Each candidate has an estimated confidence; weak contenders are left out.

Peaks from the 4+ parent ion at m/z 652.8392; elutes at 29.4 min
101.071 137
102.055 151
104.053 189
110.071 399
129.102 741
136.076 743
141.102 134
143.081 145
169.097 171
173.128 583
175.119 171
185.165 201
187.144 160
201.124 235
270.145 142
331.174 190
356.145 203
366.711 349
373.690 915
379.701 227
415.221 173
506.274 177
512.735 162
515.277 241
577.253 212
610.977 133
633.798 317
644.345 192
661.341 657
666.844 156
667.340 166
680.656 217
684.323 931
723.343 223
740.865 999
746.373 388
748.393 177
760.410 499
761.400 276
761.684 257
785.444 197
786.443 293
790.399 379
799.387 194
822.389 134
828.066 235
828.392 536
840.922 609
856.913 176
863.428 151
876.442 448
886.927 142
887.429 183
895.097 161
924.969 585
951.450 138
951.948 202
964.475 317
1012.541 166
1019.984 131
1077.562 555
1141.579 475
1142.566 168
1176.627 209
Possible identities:
#1 RNKFDVPATVLTIEYDPNRTCR (99%)
Modified residues: none | Formula: C113H182N34O35S | Calculated mass: 2607.3228 Da | Bonds covered: 12 of 21 | From protein: Large ribosomal subunit protein uL2 (rplB, B2UMT7) | Order not shown by the fragments: R1-D5, Y15-D16, P17-C21
Marked peaks:
740.865: y12++
684.323: y11++
373.690: y6++
136.076: imm. Y
661.341: b5
840.922: y14++
924.969: y16++
173.128: TV-CO internal
760.410: b6
876.442: y15++
746.373: y6
790.399: y13++
633.798: y10++
515.277: b9++
201.124: TV internal
577.253: y9++
331.174: b5++
506.274: b9-H2O++
169.097: PA internal
175.119: y1
512.735: y8++
102.055: imm. E
270.145: PAT internal
141.102: PA-CO internal

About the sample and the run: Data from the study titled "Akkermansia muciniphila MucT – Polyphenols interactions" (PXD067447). Organism(s): Akkermansia muciniphila ATCC BAA-835. Conditions of this sample: strain: MucT (ATCC BAA-835); material: cells; medium: basal medium; treatment: vehicle control; time: 12 h. Proteins were cut into peptides with trypsin. The mass spectrometer used was Orbitrap Exploris 480, with HCD as the fragmentation method.